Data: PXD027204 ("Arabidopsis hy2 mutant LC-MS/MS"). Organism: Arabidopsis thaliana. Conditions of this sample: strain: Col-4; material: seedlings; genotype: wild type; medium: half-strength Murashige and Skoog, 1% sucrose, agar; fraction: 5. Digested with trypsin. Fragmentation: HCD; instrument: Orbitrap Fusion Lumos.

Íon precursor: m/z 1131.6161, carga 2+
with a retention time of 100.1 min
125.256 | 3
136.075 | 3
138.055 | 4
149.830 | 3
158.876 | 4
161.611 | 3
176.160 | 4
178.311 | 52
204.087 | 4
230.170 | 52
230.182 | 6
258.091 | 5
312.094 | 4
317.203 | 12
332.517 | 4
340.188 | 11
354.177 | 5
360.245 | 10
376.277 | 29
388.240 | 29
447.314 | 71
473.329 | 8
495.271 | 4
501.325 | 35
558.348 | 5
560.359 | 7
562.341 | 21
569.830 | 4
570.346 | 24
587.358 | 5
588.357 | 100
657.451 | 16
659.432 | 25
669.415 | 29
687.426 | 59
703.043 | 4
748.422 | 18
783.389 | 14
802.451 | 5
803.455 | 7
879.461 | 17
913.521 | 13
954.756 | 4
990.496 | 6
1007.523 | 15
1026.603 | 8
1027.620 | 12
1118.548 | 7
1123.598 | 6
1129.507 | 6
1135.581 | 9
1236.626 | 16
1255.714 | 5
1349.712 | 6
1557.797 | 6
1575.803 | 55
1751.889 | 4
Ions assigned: {"376.277": "y1 +K(+229.16)", "447.314": "y2 +A", "562.341": "y3 +D", "748.422": "y4 +W", "879.461": "y5 +M", "1007.523": "y6 +Q", "1135.581": "y7 +Q", "1236.626": "y8 +T", "1349.712": "y9 +L", "1575.803": "y11 +PE", "317.203": "b1 +(+229.16)-S", "388.240": "b2 +A", "501.325": "b3 +L", "588.357": "b4 +S", "687.426": "b5 +V", "913.521": "b7 +PE", "1026.603": "b8 +L", "1255.714": "b10 +TQ", "990.496": "y6-NH3", "1118.548": "y7-NH3", "1557.797": "y11-H2O", "570.346": "b4-H2O", "669.415": "b5-H2O", "360.245": "a2", "473.329": "a3", "560.359": "a4", "659.432": "a5", "340.188": "internal PEL", "230.170": "intact tag"}
Possible identities:
  (+229.16)-SALSVPELTQQMWDAK(+229.16) - firm, 99%
Modifications: a TMT 6/10/11-plex tag on the N-terminus and a TMT 6/10/11-plex tag on K16
Formula: C95[13C]8H166N22[15N]2O30S
Calculated mass: 2261.2131 Da
Error: +2.0 ppm
Explained intensity: 78%
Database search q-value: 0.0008
Observed mass: 2261.218 Da
Residues whose order the peaks leave open: P6-E7